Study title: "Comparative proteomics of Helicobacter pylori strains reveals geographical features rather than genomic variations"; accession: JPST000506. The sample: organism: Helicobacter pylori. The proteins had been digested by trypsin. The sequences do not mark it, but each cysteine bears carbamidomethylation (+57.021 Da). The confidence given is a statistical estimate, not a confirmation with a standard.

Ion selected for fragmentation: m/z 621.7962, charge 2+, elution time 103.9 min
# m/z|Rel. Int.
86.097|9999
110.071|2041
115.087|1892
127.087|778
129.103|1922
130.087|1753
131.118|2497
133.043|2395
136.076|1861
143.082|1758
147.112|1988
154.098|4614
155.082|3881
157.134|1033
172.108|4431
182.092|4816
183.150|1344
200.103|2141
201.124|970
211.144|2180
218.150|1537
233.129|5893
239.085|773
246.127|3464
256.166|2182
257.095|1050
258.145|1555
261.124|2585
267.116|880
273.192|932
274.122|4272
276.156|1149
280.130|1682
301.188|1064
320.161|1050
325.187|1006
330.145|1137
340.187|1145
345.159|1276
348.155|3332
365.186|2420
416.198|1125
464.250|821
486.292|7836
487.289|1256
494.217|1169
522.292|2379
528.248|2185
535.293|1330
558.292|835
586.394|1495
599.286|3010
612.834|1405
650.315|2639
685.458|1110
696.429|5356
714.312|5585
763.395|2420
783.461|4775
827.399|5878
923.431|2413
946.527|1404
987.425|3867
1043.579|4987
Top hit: AALCLDAYM[Oxidation]AK
Match probability: 0.99
Not ruled out: none in contention
Error: -0.5 ppm | Precursor neutral mass: 1241.578 Da
What each peak is: imm. L/I = 86.097, a2 = 115.087, y1-18 = 129.103, y1-17 = 130.087, imm. C(cam) = 133.043, imm. Y = 136.076, b2 = 143.082, y1 = 147.112, y2-17 = 201.124, y2 = 218.150, b3 = 256.166, y3-64 = 301.188, internal ALC = 345.159, y3-17 = 348.155, y3 = 365.186, b4 = 416.198, y4-64 = 464.250, y8(2+) = 494.217, y4 = 528.248, y5 = 599.286, y6-64 = 650.315, y6 = 714.312, y7-64 = 763.395, y7 = 827.399, y8-64 = 923.431, y8 = 987.425
Probable second peptide in the scan: QAPYSPLPIEK/2 at m/z 621.84, with b2 = 200.103, y2 = 276.156, y4 = 486.292, y6 = 696.429, y7 = 783.461, y8 = 946.527, y9 = 1043.579